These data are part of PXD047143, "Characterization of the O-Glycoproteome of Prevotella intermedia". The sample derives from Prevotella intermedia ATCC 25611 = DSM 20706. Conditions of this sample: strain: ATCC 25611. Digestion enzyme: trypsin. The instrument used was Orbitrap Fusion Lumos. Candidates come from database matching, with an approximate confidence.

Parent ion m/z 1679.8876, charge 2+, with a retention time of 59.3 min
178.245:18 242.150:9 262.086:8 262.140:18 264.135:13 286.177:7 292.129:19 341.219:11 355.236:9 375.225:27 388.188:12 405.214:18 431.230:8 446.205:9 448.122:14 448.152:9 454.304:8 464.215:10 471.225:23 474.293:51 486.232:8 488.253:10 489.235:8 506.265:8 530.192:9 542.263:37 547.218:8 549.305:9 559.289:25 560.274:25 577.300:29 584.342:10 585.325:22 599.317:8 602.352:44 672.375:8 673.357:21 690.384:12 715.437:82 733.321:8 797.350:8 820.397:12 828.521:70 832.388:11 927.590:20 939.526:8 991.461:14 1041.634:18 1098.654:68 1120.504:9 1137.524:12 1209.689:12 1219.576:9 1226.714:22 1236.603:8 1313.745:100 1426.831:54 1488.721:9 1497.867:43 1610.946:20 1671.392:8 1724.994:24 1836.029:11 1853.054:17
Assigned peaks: 262.140: y2, 375.225: y3, 474.293: y4, 602.352: y5, 715.437: y6, 828.521: y7, 927.590: y8, 1041.634: y9, 1098.654: y10, 1226.714: y11, 1313.745: y12, 1426.831: y13, 1497.867: y14, 1610.946: y15, 1724.994: y16, 1853.054: y17, 292.129: b2, 405.214: b3, 506.265: b4, 577.300: b5, 690.384: b6, 1137.524: b10, 1236.603: b11, 584.342: y5-H2O, 585.325: y5-NH3, 1209.689: y11-NH3, 1836.029: y17-NH3, 388.188: b3-NH3, 488.253: b4-H2O, 489.235: b4-NH3, 559.289: b5-H2O, 560.274: b5-NH3, 672.375: b6-H2O, 673.357: b6-NH3, 820.397: b7-NH3, 991.461: b9-NH3, 1120.504: b10-NH3, 1219.576: b11-NH3, 1488.721: b14-H2O, 264.135: a2, 549.305: a5, 1671.392: precursor-NH3^2+, 242.150: int. LQ, 262.086: int. M[Oxidation]N, 286.177: int. ITA, 341.219: int. LQV, 355.236: int. ILQ, 446.205: int. AIM[Oxidation]N, 448.152: int. M[Oxidation]NGE, 454.304: int. VILQ
Putative IDs:
  QYITAIM[Oxidation]NGEVNGVQNLALSQGNVILQVLDK (99%)
Monoisotopic mass: 3357.7602 Da; Error: +0.1 ppm; Matched intensity: 86%; Backbone bonds with an ion: 23 of 30; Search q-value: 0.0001; Order not fixed by the main ion series: Q1-Y2, M7-E10, N12-V14, D30-K31